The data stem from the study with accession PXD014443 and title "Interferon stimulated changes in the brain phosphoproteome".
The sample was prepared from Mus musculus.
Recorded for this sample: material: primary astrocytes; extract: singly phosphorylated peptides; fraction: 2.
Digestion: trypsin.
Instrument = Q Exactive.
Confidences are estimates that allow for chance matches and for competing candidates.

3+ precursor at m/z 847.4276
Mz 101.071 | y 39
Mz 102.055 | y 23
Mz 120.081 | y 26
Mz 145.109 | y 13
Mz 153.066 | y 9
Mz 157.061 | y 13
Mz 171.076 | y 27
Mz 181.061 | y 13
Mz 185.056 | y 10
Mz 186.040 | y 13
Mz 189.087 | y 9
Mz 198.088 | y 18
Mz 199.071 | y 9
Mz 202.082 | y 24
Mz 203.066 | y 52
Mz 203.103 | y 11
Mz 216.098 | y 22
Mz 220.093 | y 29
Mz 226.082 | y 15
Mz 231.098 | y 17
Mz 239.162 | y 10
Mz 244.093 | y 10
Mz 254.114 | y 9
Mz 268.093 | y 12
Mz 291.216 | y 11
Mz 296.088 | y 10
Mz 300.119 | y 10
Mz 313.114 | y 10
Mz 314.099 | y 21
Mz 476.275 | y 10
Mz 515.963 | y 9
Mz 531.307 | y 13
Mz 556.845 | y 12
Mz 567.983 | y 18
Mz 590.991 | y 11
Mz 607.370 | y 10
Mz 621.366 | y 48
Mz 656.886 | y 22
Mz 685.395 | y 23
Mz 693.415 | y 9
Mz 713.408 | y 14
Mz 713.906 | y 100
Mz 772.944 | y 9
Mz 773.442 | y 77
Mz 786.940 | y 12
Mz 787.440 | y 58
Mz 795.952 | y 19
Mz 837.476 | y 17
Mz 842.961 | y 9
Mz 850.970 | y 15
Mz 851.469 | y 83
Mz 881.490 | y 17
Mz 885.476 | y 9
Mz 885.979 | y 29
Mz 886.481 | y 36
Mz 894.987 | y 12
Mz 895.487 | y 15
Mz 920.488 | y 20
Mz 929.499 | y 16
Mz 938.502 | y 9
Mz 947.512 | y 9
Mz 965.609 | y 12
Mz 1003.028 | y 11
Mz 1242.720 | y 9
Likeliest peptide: (itraq4)-FK(itraq4)EK(itraq4)FEAGGFQSSQSTENS, probability 99%
Chemical formula: C103[13C]9H170N27[15N]3O37 | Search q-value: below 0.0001 | Protein match: Cytochrome c oxidase assembly factor 6 homolog (Coa6, Q8BGD8) | Organism: Mus musculus
Annotated peaks: [(220.093, "y2"), (693.415, "b3"), (965.609, "b4"), (556.845, "b5²⁺"), (621.366, "b6²⁺"), (656.886, "b7²⁺"), (685.395, "b8²⁺"), (713.906, "b9²⁺"), (787.440, "b10²⁺"), (851.469, "b11²⁺"), (894.987, "b12²⁺"), (938.502, "b13²⁺"), (202.082, "y2-H2O"), (203.066, "y2-NH3"), (842.961, "b11-NH3²⁺"), (885.979, "b12-H2O²⁺"), (886.481, "b12-NH3²⁺"), (929.499, "b13-H2O²⁺"), (171.076, "int(ST-H2O)"), (189.087, "int(ST)"), (198.088, "int(QS-H2O)"), (203.103, "int(TE-CO)"), (216.098, "int(QS)"), (226.082, "int(EN-H2O)"), (231.098, "int(TE)"), (244.093, "int(EN)"), (101.071, "imm. Q"), (102.055, "imm. E"), (120.081, "imm. F"), (145.109, "tag ion"), (895.487, "b12²⁺ M+1")]